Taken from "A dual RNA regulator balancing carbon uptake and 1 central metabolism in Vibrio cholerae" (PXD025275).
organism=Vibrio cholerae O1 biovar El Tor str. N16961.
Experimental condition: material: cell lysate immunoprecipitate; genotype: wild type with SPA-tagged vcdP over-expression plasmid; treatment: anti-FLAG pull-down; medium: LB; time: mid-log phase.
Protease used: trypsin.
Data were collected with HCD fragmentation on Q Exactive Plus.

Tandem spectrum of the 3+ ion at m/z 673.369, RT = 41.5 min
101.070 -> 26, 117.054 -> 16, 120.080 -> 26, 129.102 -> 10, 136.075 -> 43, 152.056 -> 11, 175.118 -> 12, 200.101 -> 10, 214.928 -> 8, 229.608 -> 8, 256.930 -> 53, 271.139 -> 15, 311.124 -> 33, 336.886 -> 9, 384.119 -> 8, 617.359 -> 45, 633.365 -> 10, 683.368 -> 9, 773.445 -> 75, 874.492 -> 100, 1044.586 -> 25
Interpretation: AAQIDLAQYGITGVTELVR
Estimated probability: 90%
Modifications: none
Molecular formula: C89H148N24O29
Monoisotopic mass: 2017.0844 Da
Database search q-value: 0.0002
Source protein: Phosphoenolpyruvate carboxykinase (ATP) (pckA, Q9KNK0)
Protein positions: 9-27
Observed mass: 2017.085 Da
Order not fixed by the main ion series: A1-Q3, I4-A7, Q8-Y9, G10-I11, G13-V14, T15-V18
Peak identities: y1 = 175.118; y5 = 617.359; y7 = 773.445; y8 = 874.492; y10 = 1044.586; b3 = 271.139; b7 = 683.368; internal AQ = 200.101; imm. Q = 101.070; imm. Y = 136.075